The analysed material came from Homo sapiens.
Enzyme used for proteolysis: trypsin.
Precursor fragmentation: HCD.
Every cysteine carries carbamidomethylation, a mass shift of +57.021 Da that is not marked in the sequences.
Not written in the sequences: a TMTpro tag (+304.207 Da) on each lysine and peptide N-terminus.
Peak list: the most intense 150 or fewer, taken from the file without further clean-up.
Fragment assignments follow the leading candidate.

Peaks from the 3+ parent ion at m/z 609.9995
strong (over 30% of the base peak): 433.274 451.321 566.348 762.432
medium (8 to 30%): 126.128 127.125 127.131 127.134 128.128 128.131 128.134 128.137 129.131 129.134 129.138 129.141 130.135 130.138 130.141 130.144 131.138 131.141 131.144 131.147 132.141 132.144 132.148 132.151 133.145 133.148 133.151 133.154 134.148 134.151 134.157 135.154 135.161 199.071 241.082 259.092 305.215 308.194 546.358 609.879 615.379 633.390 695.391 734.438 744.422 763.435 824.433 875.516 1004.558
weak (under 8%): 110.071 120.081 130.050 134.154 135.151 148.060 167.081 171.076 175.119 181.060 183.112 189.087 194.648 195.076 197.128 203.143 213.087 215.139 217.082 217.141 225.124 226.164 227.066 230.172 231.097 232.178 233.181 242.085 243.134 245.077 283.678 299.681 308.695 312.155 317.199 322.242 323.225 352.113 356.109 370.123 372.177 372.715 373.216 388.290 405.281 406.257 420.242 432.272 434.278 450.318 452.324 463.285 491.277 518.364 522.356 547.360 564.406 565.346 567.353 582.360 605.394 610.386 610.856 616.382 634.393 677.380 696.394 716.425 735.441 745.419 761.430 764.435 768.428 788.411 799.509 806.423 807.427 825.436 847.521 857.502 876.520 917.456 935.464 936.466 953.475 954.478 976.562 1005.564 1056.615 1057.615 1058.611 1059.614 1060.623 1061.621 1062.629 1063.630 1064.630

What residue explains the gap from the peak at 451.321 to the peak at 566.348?
The gap equals 115.027 and corresponds to aspartate (D), which has a residue mass of 115.027.

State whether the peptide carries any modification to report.
None to report.

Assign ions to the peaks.
y1 +K	451.321
y1++	226.164
y2 +D	566.348
y2++	283.678
y3 +E	695.391
y4 +E	824.433
y5 +E	953.475
b1 +Q	433.274
b2 +L	546.358
b3 +S	633.390
b4 +E	762.432
b5 +I	875.516
b6 +E	1004.558
y3-H2O	677.380
y4-H2O	806.423
y5-H2O	935.464
b3-H2O	615.379
b4-H2O	744.422
b5-H2O	857.502
a1	405.281
a2	518.364
a3	605.394
a4	734.438
a5	847.521
a6	976.562
int SE-CO	189.087
int SE-H2O	199.071
int EI-CO	215.139
int SE	217.082
int EI-H2O	225.124
int ED-H2O	227.066
int EE-CO	231.097
int EE-H2O	241.082
int EI	243.134
int ED	245.077
int EE	259.092
int EIE	372.177
whole tag	305.215
reporter	126.128
reporter	127.125
reporter	127.131
reporter	127.134
reporter	128.128
reporter	128.131
reporter	128.134
reporter	128.137
reporter	129.131
reporter	129.134
reporter	129.138
reporter	129.141
reporter	130.135
reporter	130.138
reporter	130.141
reporter	130.144
reporter	131.138
reporter	131.141
reporter	131.144
reporter	131.147
reporter	132.141
reporter	132.144
reporter	132.148
reporter	132.151
reporter	133.145
reporter	133.148
reporter	133.151
reporter	133.154
reporter	134.148
reporter	134.151
reporter	134.154
reporter	134.157
reporter	135.151
reporter	135.154
reporter	135.161
int EE-H2O 13C	242.085
b1 13C	434.278
y1 13C	452.324
b2 13C	547.360
y2 13C	567.353
b3-H2O 13C	616.382
b3 13C	634.393
y3 13C	696.394
a4 13C	735.441
b4-H2O 13C	745.419
b4 13C	763.435
b4 13C2	764.435
y4-H2O 13C	807.427
y4 13C	825.436
b5 13C	876.520
y5-H2O 13C	936.466
y5 13C	954.478
b6 13C	1005.564

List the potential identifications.
QLSEIEEEDK
Conf.: 0.99
Alternative assignments: none found

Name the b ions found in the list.
b1, b2, b3, b4, b5 and b6.

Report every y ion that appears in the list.
y1, y2, y3, y4 and y5.

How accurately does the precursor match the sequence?
The theoretical value, m/z 609.9992, yields a relative error of +0.4 ppm.

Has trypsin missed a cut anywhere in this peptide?
There are none.